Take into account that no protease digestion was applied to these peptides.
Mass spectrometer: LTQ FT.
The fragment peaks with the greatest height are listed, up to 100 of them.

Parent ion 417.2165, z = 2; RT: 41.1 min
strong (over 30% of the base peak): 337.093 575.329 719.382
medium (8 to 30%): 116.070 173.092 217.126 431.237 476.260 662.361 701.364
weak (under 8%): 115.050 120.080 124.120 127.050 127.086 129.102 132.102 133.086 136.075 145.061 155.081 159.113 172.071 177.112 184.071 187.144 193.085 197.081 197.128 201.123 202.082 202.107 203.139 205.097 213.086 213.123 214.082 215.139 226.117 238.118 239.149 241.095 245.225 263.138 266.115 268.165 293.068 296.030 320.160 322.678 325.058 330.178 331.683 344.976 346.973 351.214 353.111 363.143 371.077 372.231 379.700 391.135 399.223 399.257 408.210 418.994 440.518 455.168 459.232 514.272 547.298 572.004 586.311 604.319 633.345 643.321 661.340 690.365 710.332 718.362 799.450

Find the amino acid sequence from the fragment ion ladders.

A precursor at m/z 417.2165 with charge 2+ means a neutral mass of 832.418 Da.

y fragments, read from the C-terminus, starting with one water and one proton (19.018):
y1 116.070: +97.052 = P
y2 173.092: +57.022 = G
y3 320.160: +147.068 = F
y4 476.260: +156.100 = R
y5 575.329: +99.069 = V
y6 662.361: +87.032 = S
y7 719.382: +57.021 = G
End of the y ladder to MH+: 114.04 = possibly N, or G + G

From the N-terminus, the b series, with one proton (1.007) as its origin:
b ion 115.050: +114.043 = possibly N, or G + G
b ion 172.071: +57.021 = G
b ion 514.272: +342.201 = a gap (residues unknown)
b ion 661.340: +147.068 = F
b ion 718.362: +57.022 = G
Gap from the last b ion to MH+ - H2O: 97.05 = P

These singly charged ions give only part of the sequence: (114.043 Da)GSVRFGP.

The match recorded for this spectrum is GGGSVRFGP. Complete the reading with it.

GG accounts for the 114.043 gap (calc. 114.043).
Calculated mass 832.419 Da; observed 832.418 Da.

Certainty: 99%
Fragment assignments: 115.05 is b_2, 116.07 is y_1, 120.08 is F immonium, 127.05 is internal GS-H2O, 145.06 is internal GS, 155.08 is y_2-H2O, 172.07 is b_3, 173.09 is y_2, 184.07 is internal GGS-H2O, 202.08 is internal GGS, 205.10 is internal FG, 241.10 is b_4-H2O, 320.16 is y_3, 322.68 is y_6-H2O(2+), 331.68 is y_6(2+), 379.70 is y_8-H2O(2+), 408.21 is prec-H2O(2+), 459.23 is y_4-NH3, 476.26 is y_4, 514.27 is b_6, 575.33 is y_5, 633.35 is a_7, 661.34 is b_7, 662.36 is y_6, 690.37 is a_8, 701.36 is y_7-H2O, 718.36 is b_8, 719.38 is y_7